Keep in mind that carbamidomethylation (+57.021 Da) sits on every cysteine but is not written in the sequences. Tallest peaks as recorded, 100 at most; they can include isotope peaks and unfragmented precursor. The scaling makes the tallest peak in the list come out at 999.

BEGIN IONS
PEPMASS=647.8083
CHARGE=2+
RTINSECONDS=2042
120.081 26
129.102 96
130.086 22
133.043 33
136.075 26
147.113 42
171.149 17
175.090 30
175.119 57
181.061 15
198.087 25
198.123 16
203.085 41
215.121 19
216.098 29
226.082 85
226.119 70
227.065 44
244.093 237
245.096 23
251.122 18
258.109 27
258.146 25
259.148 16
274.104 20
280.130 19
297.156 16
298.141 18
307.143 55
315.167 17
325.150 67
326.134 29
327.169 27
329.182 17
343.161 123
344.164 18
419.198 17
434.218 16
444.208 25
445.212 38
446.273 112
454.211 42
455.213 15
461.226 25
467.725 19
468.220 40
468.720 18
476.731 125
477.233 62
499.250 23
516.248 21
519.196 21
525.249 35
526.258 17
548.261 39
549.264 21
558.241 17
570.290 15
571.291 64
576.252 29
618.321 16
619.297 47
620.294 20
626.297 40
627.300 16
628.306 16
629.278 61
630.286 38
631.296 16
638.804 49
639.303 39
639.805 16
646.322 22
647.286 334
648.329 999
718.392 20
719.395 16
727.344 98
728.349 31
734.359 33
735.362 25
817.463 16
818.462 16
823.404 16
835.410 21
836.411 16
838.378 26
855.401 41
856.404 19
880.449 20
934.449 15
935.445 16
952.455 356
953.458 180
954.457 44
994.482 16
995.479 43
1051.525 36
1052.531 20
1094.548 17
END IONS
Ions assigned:
120.081 → imm. F
129.102 → y1-H2O
130.086 → y1-NH3
133.043 → imm. C(cam)
147.113 → y1
198.123 → int(PQ-CO)
216.098 → a2
226.082 → b2-H2O
226.119 → int(PQ)
227.065 → b2-NH3
244.093 → b2
245.096 → b2 isotope
307.143 → y2
315.167 → a3
325.150 → b3-H2O
326.134 → b3-NH3
327.169 → int(PQT)
343.161 → b3
344.164 → b3 isotope
419.198 → y7-H2O++
454.211 → y3
455.213 → y3 isotope
467.725 → y8-H2O++
468.220 → y8-NH3++
468.720 → y8-NH3++ isotope
476.731 → y8++
477.233 → y8++ isotope
499.250 → int(PQTTA)
525.249 → y4
626.297 → y5
627.300 → y5 isotope
638.804 → precursor-H2O++
639.303 → precursor-H2O++ isotope
639.805 → precursor-H2O++ 2nd isotope
646.322 → int(PQTTAF)
727.344 → y6
728.349 → y6 isotope
838.378 → y7-NH3
855.401 → y7
856.404 → y7 isotope
934.449 → y8-H2O
935.445 → y8-H2O isotope
952.455 → y8
953.458 → y8 isotope
954.457 → y8 2nd isotope
1051.525 → y9
1052.531 → y9 isotope
Likeliest peptide: QDVPQTTAFCK [99%]
Modifications: only the fixed ones
Formula: C55H87N15O19S
Monoisotopic mass: 1293.6023 Da
Error: -0.2 ppm
Backbone bonds with an ion: 9 of 10
Source protein: Integrin beta subunit tail domain-containing protein (LOC127367762, A0A8C4GLZ1)
Residues: 413-423
Organism: Dicentrarchus labrax

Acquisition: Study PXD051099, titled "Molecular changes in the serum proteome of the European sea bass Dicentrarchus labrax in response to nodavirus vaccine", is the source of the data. Source organism: Dicentrarchus labrax. Conditions of this sample: material: blood serum. Protein cleavage by trypsin. The experiment used Orbitrap Exploris 480 as its mass spectrometer.